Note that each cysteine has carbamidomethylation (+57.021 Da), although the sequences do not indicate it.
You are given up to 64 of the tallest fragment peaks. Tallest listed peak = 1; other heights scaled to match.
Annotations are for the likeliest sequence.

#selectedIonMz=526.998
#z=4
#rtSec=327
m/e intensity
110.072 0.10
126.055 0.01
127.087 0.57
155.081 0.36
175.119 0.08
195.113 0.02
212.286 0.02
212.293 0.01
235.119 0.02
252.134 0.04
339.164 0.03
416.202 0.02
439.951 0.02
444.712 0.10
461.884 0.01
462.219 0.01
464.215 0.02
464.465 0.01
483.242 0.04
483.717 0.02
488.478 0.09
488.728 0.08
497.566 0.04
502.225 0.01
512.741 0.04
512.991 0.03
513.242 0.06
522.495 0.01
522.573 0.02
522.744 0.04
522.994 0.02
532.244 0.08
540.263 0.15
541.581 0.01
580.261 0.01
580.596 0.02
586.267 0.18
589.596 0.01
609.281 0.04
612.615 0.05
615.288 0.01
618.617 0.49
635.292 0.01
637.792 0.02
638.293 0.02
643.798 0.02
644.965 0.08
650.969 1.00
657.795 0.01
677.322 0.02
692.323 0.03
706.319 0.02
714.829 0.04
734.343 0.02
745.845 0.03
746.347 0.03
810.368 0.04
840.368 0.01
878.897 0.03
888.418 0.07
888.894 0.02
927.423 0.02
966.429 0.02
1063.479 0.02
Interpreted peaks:
mz,ion
175.119,y1 +R
483.242,y5
540.263,y6 +G
677.322,y7 +H
339.164,y7^2
734.343,y8 +G
416.202,y9^2 +P
888.418,y10 +G
444.712,y10^2
502.225,y11^2 +D
745.845,y15^2
497.566,y15^3
810.368,y16^2 +E
878.897,y17^2 +H
586.267,y17^3
927.423,y18^2 +P
618.617,y18^3
464.215,y18^4
650.969,y19^3 +P
488.478,y19^4
512.741,y20^4 +P
155.081,b2 +GP
252.134,b3 +P
615.288,b6 +PHE
609.281,b11^2
637.792,b12^2 +G
714.829,b14^2 +PG
522.573,b15^3 +H
541.581,b16^3 +G
706.319,b14-NH3^2
888.894,b19-NH3^2
127.087,a2
522.495,precursor-H2O^4
522.744,precursor-NH3^4
195.113,internal PP
235.119,internal PH
110.072,immonium H
464.465,y18^4 13C
488.728,y19^4 13C
512.991,y20^4 13C
513.242,y20^4 13C2
522.994,precursor-NH3^4 13C
638.293,b12^2 13C
746.347,y15^2 13C
Sequence: GPPPHEHRGHDGPGHGGGGHR
Match probability: 99%
Also possible: none found
PTMs: none
Elemental formula: C87H125N37O26
Explained intensity: 89%
Cleavages seen: 14 of 20
Source protein: Serine/threonine-protein phosphatase 1 regulatory subunit 10 (PPP1R10, Q96QC0)
Position in protein: 874-894
Organism: Homo sapiens
Measured neutral mass: 2103.963 Da
Stretches of unproven order: H7-H10, G17-H20

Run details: The sample originates from Homo sapiens. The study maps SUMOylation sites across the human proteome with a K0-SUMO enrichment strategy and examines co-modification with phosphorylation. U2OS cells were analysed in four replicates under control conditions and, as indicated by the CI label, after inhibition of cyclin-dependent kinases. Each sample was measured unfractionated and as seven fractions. Recorded for this sample: strain: U2OS; material: cells; extract: SUMO-modified peptides enriched; method: Q Exactive HF, fractionated; fraction: fraction 3. Proteolysis: trypsin. Precursor fragmentation: HCD.